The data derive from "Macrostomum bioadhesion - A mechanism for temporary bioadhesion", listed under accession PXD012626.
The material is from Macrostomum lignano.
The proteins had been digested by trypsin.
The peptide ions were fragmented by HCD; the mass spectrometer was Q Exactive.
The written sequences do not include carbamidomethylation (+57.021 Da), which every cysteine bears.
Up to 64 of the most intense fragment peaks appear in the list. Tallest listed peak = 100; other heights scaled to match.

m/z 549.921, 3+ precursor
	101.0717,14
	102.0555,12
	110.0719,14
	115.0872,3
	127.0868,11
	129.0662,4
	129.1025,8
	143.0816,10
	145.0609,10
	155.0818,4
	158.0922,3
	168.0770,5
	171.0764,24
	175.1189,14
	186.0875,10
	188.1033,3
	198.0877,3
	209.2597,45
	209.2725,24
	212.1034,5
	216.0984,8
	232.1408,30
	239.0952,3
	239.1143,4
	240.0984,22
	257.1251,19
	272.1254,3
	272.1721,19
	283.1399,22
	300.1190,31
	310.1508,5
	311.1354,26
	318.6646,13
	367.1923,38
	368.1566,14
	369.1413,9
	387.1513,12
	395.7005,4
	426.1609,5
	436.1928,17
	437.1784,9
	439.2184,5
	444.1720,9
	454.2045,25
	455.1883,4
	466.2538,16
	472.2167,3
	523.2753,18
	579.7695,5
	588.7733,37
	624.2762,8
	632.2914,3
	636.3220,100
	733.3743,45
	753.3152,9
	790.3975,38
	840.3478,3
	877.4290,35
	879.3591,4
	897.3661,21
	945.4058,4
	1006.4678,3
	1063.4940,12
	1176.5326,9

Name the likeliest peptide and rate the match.
QGAAGSP(ox)GESGPP(ox)GPHGR
Assignment confidence: fairly high, 90%
Not ruled out: none

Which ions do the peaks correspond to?
101.0717 = a1, 102.0555 = immonium E, 110.0719 = immonium H, 115.0872 = int. AA-CO, 127.0868 = int. GP-CO, 129.0662 = int. GA, 143.0816 = int. AA, 145.0609 = int. GS, 155.0818 = int. GP, 158.0922 = a2, 168.0770 = b2-H2O, 171.0764 = int. P(ox)G, 175.1189 = y1, 186.0875 = b2, 198.0877 = int. AGS-H2O, 216.0984 = int. AGS, 232.1408 = y2, 239.1143 = b3-H2O, 240.0984 = b3-NH3, 257.1251 = b3, 300.1190 = int. P(ox)GE, 310.1508 = b4-H2O, 311.1354 = b4-NH3, 318.6646 = y6(2+), 367.1923 = y7(2+), 368.1566 = b5-NH3, 387.1513 = int. SP(ox)GE, 395.7005 = y8(2+), 439.2184 = y9(2+), 444.1720 = int. P(ox)GESG, 454.2045 = b6-H2O, 455.1883 = b6-NH3, 466.2538 = y4, 472.2167 = b6, 523.2753 = y5, 579.7695 = y12-H2O(2+), 588.7733 = y12(2+), 624.2762 = b8-H2O, 632.2914 = y13(2+), 636.3220 = y6, 733.3743 = y7, 753.3152 = b9-H2O, 790.3975 = y8, 840.3478 = b10-H2O, 877.4290 = y9, 897.3661 = b11-H2O, 1006.4678 = y10, 1063.4940 = y11, 1176.5326 = y12

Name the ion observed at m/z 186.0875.
The ion at m/z 186.0875 is b2, corresponding to the first 2 residues (QG), charge 1+.

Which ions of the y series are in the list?
y1, y2, y4, y5, y6, y7, y8, y9, y10, y11, y12 and y13.

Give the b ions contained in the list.
b2, b3 and b6.

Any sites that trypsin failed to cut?
No.